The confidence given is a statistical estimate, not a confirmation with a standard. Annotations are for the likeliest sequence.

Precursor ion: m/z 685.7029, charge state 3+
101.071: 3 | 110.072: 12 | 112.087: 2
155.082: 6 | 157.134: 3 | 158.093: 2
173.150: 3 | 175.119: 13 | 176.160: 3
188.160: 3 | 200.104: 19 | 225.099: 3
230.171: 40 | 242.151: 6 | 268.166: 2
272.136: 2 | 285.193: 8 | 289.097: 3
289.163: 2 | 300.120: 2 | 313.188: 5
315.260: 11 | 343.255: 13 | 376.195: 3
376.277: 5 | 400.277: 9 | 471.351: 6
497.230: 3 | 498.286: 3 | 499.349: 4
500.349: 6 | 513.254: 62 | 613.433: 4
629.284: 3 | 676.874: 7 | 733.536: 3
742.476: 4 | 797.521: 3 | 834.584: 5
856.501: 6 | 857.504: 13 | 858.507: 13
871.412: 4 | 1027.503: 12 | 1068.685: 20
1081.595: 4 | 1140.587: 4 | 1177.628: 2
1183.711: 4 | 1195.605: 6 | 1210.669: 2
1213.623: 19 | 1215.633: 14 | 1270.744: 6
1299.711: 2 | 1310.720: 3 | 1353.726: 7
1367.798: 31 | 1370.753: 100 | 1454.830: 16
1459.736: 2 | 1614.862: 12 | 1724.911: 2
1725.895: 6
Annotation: 376.277 y1 | 733.536 y2 | 834.584 y3 | 1068.685 y5 | 1183.711 y6 | 1270.744 y7 | 1367.798 y8 | 1454.830 y9 | 1614.862 y10 | 200.104 b3 | 313.188 b4 | 1724.911 y11-H2O | 1725.895 y11-NH3 | 101.071 a2 | 285.193 a4 | 242.151 internal-GAL | 300.120 internal-PSD | 230.171 whole tag
Sequence: AGALQC[+57.0215]SPSDAYTK[+229.1629]K[+229.1629], 99%
Molecular formula: C83[13C]8H149N21[15N]2O28S; Monoisotopic mass: 2054.0872 Da; Mass error: -0.2 ppm; Matched intensity: 32%; Cleavages seen: 11 of 14; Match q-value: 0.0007; Organism: Homo sapiens; Observed mass: 2054.087 Da; Order taken from the database: A1-A3, A11-Y12

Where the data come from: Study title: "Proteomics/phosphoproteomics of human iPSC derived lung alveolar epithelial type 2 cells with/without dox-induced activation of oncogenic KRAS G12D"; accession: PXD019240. Sampled organism(s): Homo sapiens. Sample conditions: strain: iPSC line with NKX2-1 GFP and SFTPC tdTomato reporters; material: iPSC-derived alveolar epithelial type 2 cells; genotype: doxycycline-inducible KRAS G12D in AAVS1; extract: whole proteome; tmt mix: doxycycline vs vehicle. Proteins were subjected to digestion with trypsin. The instrument in this experiment was Q Exactive HF-X. Fragment m/z values are singly charged equivalents where a charge could be assigned, and as recorded otherwise.